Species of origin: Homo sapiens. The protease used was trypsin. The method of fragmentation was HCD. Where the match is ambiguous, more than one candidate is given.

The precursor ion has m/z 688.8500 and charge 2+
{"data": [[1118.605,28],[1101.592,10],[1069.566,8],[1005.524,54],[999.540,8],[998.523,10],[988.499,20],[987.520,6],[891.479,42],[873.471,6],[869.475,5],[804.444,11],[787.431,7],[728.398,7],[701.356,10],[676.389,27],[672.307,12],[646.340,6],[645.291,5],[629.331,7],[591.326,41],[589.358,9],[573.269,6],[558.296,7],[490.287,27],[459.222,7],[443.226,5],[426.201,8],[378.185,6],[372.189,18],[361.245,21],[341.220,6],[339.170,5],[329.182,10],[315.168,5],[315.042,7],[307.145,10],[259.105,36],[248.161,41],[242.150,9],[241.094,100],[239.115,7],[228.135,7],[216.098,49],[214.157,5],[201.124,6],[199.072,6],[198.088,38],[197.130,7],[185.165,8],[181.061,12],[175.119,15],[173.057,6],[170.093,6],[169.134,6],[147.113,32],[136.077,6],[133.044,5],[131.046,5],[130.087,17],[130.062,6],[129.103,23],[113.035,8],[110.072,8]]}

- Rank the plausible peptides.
  (carb)-SQLNSQSVEITK
Estimated confidence: 90%

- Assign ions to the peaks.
  147.113 (y1), 248.161 (y2), 361.245 (y3), 490.287 (y4), 589.358 (y5), 676.389 (y6), 804.444 (y7), 891.479 (y8), 1005.524 (y9), 1118.605 (y10), 131.046 (b1), 259.105 (b2), 372.189 (b3), 573.269 (b5), 129.103 (y1-H2O), 130.087 (y1-NH3), 787.431 (y7-NH3), 873.471 (y8-H2O), 987.520 (y9-H2O), 988.499 (y9-NH3), 1101.592 (y10-NH3), 241.094 (b2-H2O), 198.088 (internal-SQ-H2O), 214.157 (internal-QL-CO), 216.098 (internal-SQ), 228.135 (internal-LN), 242.150 (internal-QL), 315.168 (internal-LNS), 443.226 (internal-QLNS)

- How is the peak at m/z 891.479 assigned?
  The ion observed at m/z 891.479 is y8. It represents the last 8 residues (SQSVEITK), charge 1+.

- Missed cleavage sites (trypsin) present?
  Missed sites: 0.

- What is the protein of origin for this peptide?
  General vesicular transport factor p115 (USO1, O60763), residues 799 to 810.